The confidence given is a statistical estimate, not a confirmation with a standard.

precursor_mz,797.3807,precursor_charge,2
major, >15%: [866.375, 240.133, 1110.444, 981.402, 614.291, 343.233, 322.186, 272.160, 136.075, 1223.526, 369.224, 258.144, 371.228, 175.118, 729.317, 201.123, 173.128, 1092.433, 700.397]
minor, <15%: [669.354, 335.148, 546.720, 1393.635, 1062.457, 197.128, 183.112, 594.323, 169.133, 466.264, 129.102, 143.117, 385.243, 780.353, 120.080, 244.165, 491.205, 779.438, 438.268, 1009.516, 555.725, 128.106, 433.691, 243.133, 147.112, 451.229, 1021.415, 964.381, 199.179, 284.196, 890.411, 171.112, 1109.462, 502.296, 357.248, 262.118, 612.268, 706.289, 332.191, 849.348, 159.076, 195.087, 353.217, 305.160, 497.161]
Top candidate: VTGLIEN[Deamidated]HDYEFR
ID confidence: 0.99
Competing matches: nothing close
Mods: deamidation on N7
Elemental formula: C71H104N18O24
Calculated mass: 1592.7471 Da
Mass error: -0.2 ppm
Intensity explained: 77%
Backbone bonds with an ion: 11 of 12
Precursor neutral mass: 1592.747 Da
Order not shown by the fragments: V1-T2
Explained peaks: 175.118 = y1, 322.186 = y2, 451.229 = y3, 614.291 = y4, 729.317 = y5, 866.375 = y6, 433.691 = y6^2, 981.402 = y7, 491.205 = y7^2, 1110.444 = y8, 555.725 = y8^2, 1223.526 = y9, 612.268 = y9^2, 1393.635 = y11, 201.123 = b2, 258.144 = b3, 371.228 = b4, 305.160 = y2-NH3, 849.348 = y6-NH3, 964.381 = y7-NH3, 1092.433 = y8-H2O, 546.720 = y8-H2O^2, 183.112 = b2-H2O, 240.133 = b3-H2O, 353.217 = b4-H2O, 173.128 = a2, 343.233 = a4, 143.117 = int. GL-CO, 159.076 = int. TG, 171.112 = int. GL, 243.133 = int. IE, 272.160 = int. TGL, 284.196 = int. GLI, 385.243 = int. TGLI, 497.161 = int. EN[Deamidated]HD, 120.080 = immonium F, 136.075 = immonium Y

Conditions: Species sampled: Homo sapiens. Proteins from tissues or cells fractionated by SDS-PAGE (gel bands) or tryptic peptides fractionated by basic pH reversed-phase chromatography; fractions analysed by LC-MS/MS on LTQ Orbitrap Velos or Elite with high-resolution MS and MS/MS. The sample: clinical group: histologically normal; time: adult; material: heart; extract: SDS-PAGE gel protein fractionation; method: gel fractionation, LTQ Orbitrap Elite; fraction: 03. The protease here was trypsin. Method used for fragmentation: HCD.